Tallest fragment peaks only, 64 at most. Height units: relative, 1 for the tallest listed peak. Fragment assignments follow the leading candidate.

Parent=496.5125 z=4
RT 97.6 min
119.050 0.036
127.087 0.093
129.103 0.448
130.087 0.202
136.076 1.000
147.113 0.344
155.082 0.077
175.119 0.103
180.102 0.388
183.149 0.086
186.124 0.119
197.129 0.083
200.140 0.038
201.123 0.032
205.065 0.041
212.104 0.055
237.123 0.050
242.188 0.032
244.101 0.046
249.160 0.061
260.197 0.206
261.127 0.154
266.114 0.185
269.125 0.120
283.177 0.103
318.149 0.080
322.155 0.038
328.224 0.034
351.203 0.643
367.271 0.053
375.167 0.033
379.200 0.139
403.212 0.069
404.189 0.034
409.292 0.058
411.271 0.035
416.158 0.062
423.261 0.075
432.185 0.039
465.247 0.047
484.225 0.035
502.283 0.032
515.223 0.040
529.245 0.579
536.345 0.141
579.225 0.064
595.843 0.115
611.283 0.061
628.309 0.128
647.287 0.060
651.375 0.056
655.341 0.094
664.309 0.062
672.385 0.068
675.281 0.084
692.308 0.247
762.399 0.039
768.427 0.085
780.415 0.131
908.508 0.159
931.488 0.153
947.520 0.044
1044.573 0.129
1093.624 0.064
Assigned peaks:
136.076  Imm-Y
351.203  b4-CH4SO
529.245  b5
129.103  y1-H2O
147.113  y1
692.308  b6
260.197  y2
130.087  y1-NH3
908.508  y7
261.127  b2
536.345  y4
780.415  y6
628.309  b6-CH4SO
269.125  int GPN
186.124  int GK
595.843  y10^2
283.177  int PGK
655.341  int PGKKED
127.087  int GP-CO
675.281  b6-NH3
197.129  b2-CH4SO
318.149  b3
155.082  int GP
423.261  y3
1093.624  y9
416.158  int M[Oxidation]GPN
664.309  a6
651.375  y5
212.104  int PN
465.247  b5-CH4SO
205.065  int M[Oxidation]G
432.185  int GPNY
762.399  y6-H2O
411.271  int PGKK
375.167  int PNY
242.188  y2-H2O
Top candidate: IM[Oxidation]GPNYTPGKKEDLYLK, probability 0.99
PTMs: oxidation on M2; Monoisotopic mass: 1982.0183 Da; Intensity explained: 73%; Bonds covered: 13 of 16; From protein: Elongation factor 2 (EEF2, P13639); Location: 429-445; Taxon: Homo sapiens

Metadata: Species of origin: Homo sapiens. Experimental condition: strain: HEK293T; material: cells; method: Q Exactive, data-dependent MS/MS. The proteins were cleaved with trypsin. Peptides were fragmented with HCD.